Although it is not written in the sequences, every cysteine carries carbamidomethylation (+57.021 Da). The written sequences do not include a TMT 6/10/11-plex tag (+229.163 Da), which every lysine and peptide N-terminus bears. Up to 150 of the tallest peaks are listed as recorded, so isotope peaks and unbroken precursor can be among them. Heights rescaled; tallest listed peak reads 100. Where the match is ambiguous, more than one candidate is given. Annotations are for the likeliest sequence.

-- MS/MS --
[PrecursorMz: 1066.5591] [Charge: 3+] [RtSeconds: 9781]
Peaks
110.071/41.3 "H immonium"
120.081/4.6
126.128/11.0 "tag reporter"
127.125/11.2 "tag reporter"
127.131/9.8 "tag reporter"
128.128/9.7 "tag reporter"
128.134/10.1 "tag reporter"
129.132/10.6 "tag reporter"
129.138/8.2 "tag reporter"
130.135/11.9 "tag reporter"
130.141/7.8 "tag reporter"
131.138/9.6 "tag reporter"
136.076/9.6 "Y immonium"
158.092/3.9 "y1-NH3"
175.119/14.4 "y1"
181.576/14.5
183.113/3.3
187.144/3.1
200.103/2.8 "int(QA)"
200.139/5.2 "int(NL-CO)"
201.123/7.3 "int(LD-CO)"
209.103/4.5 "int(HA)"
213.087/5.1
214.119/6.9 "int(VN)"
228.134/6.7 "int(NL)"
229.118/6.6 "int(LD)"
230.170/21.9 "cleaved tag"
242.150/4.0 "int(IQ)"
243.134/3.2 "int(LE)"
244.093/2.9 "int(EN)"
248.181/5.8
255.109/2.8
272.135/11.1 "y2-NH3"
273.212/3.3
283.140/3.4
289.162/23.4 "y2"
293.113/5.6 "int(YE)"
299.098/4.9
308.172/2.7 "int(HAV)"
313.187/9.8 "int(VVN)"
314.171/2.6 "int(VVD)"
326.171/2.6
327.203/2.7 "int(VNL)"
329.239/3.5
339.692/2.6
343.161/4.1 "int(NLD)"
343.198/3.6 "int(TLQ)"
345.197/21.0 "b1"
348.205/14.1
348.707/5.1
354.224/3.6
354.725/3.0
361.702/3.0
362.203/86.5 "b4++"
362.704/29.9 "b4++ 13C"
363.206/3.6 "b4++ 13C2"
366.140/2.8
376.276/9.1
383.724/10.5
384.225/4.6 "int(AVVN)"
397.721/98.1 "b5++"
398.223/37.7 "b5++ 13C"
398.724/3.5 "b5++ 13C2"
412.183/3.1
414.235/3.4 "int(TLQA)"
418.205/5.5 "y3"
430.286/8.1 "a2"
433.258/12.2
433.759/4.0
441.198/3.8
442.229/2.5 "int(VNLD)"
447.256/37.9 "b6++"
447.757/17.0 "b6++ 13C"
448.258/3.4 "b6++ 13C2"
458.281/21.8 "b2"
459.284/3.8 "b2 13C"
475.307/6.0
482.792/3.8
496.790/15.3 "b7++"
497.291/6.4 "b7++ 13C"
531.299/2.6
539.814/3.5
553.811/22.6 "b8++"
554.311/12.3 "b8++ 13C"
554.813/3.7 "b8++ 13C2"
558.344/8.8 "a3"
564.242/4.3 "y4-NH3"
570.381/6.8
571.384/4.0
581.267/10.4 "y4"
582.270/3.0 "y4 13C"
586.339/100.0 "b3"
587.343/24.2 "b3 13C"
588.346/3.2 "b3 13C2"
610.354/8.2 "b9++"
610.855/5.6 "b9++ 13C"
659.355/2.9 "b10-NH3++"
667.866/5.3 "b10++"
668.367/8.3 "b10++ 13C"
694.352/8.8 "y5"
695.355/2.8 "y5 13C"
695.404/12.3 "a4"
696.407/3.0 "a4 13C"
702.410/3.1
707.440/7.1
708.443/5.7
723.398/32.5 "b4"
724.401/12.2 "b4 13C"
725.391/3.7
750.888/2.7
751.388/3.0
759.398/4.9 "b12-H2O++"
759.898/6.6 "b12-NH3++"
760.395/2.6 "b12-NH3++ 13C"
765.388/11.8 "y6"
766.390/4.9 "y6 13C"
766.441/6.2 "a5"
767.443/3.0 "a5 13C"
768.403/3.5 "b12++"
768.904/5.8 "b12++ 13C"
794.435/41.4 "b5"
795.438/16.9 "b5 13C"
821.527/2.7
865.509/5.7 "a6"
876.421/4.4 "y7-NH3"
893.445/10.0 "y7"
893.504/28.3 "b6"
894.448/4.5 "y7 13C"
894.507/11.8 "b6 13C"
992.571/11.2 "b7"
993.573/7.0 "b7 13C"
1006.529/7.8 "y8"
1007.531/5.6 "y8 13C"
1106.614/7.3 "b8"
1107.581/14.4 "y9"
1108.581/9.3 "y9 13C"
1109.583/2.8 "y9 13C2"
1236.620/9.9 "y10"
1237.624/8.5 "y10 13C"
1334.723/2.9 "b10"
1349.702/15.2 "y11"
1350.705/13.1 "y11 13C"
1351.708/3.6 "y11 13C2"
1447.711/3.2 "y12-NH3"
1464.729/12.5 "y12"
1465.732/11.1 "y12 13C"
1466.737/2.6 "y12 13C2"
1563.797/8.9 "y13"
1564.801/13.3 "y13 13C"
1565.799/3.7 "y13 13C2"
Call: DIQHAVVNLDNSVVDLETLQALYENR (99%)
PTMs: only the fixed ones
Intensity explained: 88%
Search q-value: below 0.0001
Protein match: Formin-2 (Fmn2, Q9JL04)
Protein positions: 1237-1262
Species: Mus musculus
Precursor neutral mass: 3196.655 Da
Order not shown by the fragments: N11-S12

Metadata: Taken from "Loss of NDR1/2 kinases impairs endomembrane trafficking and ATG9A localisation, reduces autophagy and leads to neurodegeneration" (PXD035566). Sample species: Mus musculus. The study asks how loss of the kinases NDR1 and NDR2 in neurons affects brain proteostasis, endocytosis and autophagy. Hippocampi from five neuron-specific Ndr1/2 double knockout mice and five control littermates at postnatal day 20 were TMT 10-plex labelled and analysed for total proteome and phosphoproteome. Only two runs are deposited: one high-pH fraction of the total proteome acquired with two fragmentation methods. Conditions of this sample: strain: C57BL/6J background; material: hippocampus; time: postnatal day 20; extract: total proteome (phospho-enrichment flow-through), high-pH reversed-phase fraction; tmt mix: 5 control and 5 Ndr1/2 double knockout hippocampi; fraction: high-pH fraction 4. Peptides were produced with trypsin as the protease. Precursors were fragmented using HCD; instrument: Orbitrap Eclipse.